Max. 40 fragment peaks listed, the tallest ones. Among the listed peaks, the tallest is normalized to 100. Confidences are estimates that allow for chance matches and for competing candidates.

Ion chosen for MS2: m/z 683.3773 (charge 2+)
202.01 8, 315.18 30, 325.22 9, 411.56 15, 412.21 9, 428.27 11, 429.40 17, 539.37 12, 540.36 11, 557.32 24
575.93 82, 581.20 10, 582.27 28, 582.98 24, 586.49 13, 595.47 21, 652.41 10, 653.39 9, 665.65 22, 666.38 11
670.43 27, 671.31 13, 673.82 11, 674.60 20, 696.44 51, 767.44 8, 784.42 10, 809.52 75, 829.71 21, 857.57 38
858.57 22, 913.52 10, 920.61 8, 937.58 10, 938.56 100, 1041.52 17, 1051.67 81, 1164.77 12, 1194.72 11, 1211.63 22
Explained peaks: y3 (325.22), y5 (582.27), y6 (696.44), y7 (809.52), y8 (938.56), y9 (1051.67), y10 (1164.77), y10++ (582.98), b2 (202.01), b3 (315.18), b4 (428.27), b5 (557.32), b6 (670.43), b7 (784.42), b8 (913.52), b9 (1041.52), b11 (1211.63), y8-H2O (920.61), b5-H2O (539.37), b6-H2O (652.41), b7-NH3 (767.44), b11-NH3 (1194.72), p-H2O++ (674.60), b6 isotope (671.31)
Plausible peptides:
  SNILELNEQGIK(+8) (prob. 99%)
PTMs: a heavy SILAC label on K12
Chemical formula: C52[13C]6H100N14[15N]2O21
Monoisotopic mass: 1364.7391 Da
Precursor error: +0.7 ppm
Bonds covered: 9 of 11
From protein: Fructose-bisphosphate aldolase class 1 (fda, A6QK93)
Protein positions: 141-152
Observed mass: 1364.740 Da

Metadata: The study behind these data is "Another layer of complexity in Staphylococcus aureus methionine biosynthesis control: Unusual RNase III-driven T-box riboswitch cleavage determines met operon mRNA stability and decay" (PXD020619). Organism(s): Staphylococcus aureus subsp. aureus str. Newman. Digestion enzyme: trypsin. MS/MS fragmentation: CID. Fragment m/z values are accurate only to about 0.5.